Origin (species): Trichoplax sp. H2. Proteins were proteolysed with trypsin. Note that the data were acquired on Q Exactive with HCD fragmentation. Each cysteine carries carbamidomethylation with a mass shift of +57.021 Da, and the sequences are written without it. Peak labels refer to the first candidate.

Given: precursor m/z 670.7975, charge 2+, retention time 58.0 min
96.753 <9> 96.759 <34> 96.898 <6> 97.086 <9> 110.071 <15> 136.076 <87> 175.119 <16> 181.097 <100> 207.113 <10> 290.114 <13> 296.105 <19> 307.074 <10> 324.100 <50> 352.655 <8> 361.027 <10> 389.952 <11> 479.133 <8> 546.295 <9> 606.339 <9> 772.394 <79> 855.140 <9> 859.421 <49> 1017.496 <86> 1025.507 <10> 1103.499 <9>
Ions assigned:
175.119,y1
546.295,y5
772.394,y7
859.421,y8
1017.496,y10
324.100,b2
296.105,a2
136.076,imm Y
Leading candidate: YCGTSPESGNIR (good)
Monoisotopic mass: 1339.5827 Da | Explained intensity: 59% | Source protein: AAA+ ATPase domain-containing protein (TRIADDRAFT_18708, B3RI54) | Position in protein: 393-404 | Precursor neutral mass: 1339.580 Da | Order not fixed by the main ion series: Y1-C2, G3-T4, P6-E7, S8-I11